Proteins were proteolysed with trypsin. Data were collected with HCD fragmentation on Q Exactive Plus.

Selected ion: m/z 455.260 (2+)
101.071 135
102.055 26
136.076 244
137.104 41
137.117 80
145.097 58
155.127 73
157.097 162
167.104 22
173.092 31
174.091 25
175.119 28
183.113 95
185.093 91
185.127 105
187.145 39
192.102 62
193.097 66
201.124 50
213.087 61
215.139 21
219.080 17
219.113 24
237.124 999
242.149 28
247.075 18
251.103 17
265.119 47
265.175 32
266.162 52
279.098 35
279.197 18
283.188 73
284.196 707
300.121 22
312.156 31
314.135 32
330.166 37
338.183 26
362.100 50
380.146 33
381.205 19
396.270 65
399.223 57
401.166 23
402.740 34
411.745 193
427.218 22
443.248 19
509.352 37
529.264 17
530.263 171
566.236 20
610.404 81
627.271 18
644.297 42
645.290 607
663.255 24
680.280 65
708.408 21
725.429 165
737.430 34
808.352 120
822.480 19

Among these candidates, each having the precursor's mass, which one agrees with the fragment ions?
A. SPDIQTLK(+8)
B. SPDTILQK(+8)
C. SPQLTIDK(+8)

The answer is SPDTILQK(+8), option B. The number of matched b and y ions is 7 for A, 11 for B and 5 for C.

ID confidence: secure, 99%
Peak assignments: 155.127: y(1), 283.188: y(2), 396.270: y(3), 509.352: y(4), 610.404: y(5), 725.429: y(6), 822.480: y(7), 411.745: y(7) 2+, 185.093: b(2), 300.121: b(3), 401.166: b(4), 137.117: y(1)-H2O, 265.175: y(2)-H2O, 266.162: y(2)-NH3, 708.408: y(6)-NH3, 402.740: y(7)-H2O 2+, 157.097: a(2), 101.071: imm Q